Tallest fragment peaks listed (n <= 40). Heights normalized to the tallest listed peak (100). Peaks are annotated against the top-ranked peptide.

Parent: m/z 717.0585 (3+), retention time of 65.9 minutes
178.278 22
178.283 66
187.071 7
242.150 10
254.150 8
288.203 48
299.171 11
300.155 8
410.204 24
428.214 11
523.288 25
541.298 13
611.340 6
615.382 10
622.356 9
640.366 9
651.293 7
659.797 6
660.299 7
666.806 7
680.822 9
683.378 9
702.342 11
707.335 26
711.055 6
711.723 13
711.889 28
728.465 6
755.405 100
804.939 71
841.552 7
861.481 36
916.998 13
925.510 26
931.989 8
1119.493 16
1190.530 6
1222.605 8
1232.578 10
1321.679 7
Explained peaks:
288.203	y2
615.382	y5
728.465	y6
841.552	y7
683.378	y12²⁺
711.889	y13²⁺
755.405	y14²⁺
804.939	y15²⁺
861.481	y16²⁺
925.510	y17²⁺
187.071	b2
300.155	b3
428.214	b4
541.298	b5
640.366	b6
916.998	y17-NH3²⁺
410.204	b4-H2O
523.288	b5-H2O
622.356	b6-H2O
711.055	prec-H2O³⁺
242.150	internal IQ
299.171	internal GIQ
Leading candidate: EGIQLVSGGTDNHLILVDLR
Probability: 99%
Next best: none close
PTMs: none
Calculated monoisotopic mass: 2148.1539 Da
Error: -0.1 ppm
Share of listed intensity explained: 67%
Backbone bonds with an ion: 11 of 19
Taxon: Bacillus subtilis
Precursor neutral mass: 2148.154 Da
Residues the ladder does not order: E1-G2, G9-H13, L16-D18, L19-R20

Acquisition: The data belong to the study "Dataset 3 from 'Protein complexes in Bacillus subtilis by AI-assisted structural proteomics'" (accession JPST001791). The material is from Bacillus subtilis subsp. subtilis str. 168. The sample: strain: 168; material: cells, soluble proteome; treatment: in-cell crosslinking with DSSO; extract: crosslinked peptides enriched by cation exchange and size exclusion chromatography. The proteins were cleaved with trypsin. Mass spectrometer used: Orbitrap Fusion Lumos.